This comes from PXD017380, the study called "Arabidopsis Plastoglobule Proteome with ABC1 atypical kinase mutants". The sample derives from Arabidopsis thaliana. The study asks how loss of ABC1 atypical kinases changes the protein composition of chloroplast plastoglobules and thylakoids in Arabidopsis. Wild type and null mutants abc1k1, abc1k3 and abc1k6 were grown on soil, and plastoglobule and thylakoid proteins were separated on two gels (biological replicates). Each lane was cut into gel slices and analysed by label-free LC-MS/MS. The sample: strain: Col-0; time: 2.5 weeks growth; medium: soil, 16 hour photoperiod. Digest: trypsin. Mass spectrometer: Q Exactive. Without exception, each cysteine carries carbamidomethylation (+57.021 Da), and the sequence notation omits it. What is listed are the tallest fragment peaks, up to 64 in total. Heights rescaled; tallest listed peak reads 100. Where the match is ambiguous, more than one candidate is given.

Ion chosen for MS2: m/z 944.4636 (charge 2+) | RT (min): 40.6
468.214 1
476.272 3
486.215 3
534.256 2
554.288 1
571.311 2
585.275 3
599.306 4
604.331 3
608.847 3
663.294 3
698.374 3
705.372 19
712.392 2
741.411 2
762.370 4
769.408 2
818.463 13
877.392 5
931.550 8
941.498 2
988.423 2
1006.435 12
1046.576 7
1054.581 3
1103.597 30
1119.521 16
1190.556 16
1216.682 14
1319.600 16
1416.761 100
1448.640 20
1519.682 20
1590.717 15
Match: ALLAAEEAIEDVEETER, probability 99%
Mods: none | Theoretical neutral mass: 1886.9109 Da | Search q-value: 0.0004 | Residues the ladder does not order: A1-L3, E14-R17
Fragment annotation:
  534.256 y4
  663.294 y5
  698.374 b7
  741.411 a8
  762.370 y6
  769.408 b8
  877.392 y7
  988.423 y8-H2O
  1006.435 y8
  1119.521 y9
  1190.556 y10
  1319.600 y11
  1448.640 y12
  1519.682 y13
  1590.717 y14